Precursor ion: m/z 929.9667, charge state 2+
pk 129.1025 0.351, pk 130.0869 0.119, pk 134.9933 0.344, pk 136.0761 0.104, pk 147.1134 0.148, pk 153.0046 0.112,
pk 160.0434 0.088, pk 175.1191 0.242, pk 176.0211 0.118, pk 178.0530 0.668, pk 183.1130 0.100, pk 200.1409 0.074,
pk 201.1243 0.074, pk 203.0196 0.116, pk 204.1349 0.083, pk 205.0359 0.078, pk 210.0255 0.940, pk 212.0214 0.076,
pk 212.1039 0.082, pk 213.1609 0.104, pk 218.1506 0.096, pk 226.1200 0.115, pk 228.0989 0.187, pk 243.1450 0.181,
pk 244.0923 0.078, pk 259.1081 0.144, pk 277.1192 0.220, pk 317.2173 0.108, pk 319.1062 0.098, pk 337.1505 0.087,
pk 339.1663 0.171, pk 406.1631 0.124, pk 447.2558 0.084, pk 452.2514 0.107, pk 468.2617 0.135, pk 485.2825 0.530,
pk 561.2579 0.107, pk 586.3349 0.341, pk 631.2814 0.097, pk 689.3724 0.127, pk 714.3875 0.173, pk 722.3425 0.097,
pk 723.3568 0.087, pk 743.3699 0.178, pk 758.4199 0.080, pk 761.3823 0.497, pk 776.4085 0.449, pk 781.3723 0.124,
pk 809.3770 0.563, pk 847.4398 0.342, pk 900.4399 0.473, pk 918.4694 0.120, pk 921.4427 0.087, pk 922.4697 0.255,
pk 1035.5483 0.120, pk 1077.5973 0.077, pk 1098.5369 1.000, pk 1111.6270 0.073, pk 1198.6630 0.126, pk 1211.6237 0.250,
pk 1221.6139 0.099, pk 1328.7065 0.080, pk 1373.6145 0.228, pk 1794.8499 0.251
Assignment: (+42.01)-SFENKLPTPLENNDAK
How sure: 0.99
Other candidates: none
Modified residues: acetylation on the N-terminus
Theoretical neutral mass: 1857.9109 Da
Error: +4.3 ppm
Explained intensity: 31%
Cleavages seen: 8 of 15
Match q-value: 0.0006
From protein: Uncharacterized protein YDR391C (YDR391C, Q04170)
Species: Saccharomyces cerevisiae
Neutral mass: 1857.919 Da
Assigned peaks: {"129.1025": "y1-H2O+", "130.0869": "y1-NH3+", "147.1134": "y1+", "200.1409": "y2-H2O+", "201.1243": "y2-NH3+", "218.1506": "y2+", "259.1081": "b2-H2O+", "277.1192": "b2+", "406.1631": "b3+", "561.2579": "y5+", "631.2814": "b5-NH3+", "743.3699": "b6-H2O+", "761.3823": "b6+", "900.4399": "y8+", "921.4427": "precursor-NH3++", "1098.5369": "y10+", "1211.6237": "y11+"}

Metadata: Species listed for the study: Chlamydomonas reinhardtii and Saccharomyces cerevisiae. The study asks how the ER membrane protein Ema19 affects the fate of mitochondrial precursor proteins that fail to be imported in yeast. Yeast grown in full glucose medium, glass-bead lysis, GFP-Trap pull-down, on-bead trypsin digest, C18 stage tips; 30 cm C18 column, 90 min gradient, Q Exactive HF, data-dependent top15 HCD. Sample conditions: material: cell lysate; medium: full medium with 2% glucose; extract: GFP-Trap co-immunoprecipitation, on-bead tryptic digest. Enzyme used for proteolysis: trypsin. What were the spectra measured on? Q Exactive HF. Peaks come from MaxQuant's processed lists, in which most multiply charged fragments are given as 1+.